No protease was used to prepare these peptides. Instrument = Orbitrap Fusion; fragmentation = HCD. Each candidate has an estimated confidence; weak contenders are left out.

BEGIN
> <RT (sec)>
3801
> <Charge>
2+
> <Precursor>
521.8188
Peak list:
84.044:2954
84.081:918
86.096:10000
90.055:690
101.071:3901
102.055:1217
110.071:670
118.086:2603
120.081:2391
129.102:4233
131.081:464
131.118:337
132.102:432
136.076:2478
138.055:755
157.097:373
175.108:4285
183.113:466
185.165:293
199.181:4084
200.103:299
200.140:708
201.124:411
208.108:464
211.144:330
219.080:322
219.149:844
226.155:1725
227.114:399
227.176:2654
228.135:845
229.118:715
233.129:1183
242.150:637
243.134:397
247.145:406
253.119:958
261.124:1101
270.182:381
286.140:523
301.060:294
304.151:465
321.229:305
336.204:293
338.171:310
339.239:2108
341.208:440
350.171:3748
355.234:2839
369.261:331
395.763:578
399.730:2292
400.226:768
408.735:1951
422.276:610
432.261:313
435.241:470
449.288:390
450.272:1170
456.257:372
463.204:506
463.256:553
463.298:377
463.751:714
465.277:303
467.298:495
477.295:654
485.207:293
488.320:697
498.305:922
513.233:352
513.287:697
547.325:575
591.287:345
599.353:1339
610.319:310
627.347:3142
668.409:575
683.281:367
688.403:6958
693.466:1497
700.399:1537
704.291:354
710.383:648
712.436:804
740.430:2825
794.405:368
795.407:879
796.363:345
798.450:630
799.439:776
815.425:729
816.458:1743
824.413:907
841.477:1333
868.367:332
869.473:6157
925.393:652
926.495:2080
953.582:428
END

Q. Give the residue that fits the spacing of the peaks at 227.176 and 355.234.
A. The step is 128.058; glutamine (Q) has residue mass 128.059 and matches it.

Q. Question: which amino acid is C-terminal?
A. A, that is, alanine.

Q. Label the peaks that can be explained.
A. 84.044: immonium Q-NH3; 84.081: immonium K-NH3; 86.096: immonium L/I; 90.055: y1; 101.071: immonium Q; 136.076: immonium Y; 199.181: a2; 227.176: b2; 253.119: y2; 339.239: PKI internal; 350.171: y3; 355.234: b3; 395.763: b7²⁺; 400.226: y7-NH3²⁺; 408.735: y7²⁺; 463.256: y4; 465.277: y8²⁺; 467.298: LQPK internal; 477.295: b8²⁺; 599.353: PKIPY internal; 688.403: y6; 693.466: b6; 799.439: y7-NH3; 816.458: y7; 953.582: b8

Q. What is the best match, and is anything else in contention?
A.
- LLQPKIPYA (confidence 0.99)
Probable second peptide in the scan: RVLEELEGV (2+), giving 118.086: y1; 175.108: y2; 304.151: y3; 369.261: b3; 498.305: b4; 627.347: b5; 740.430: b6; 869.473: b7; 926.495: b8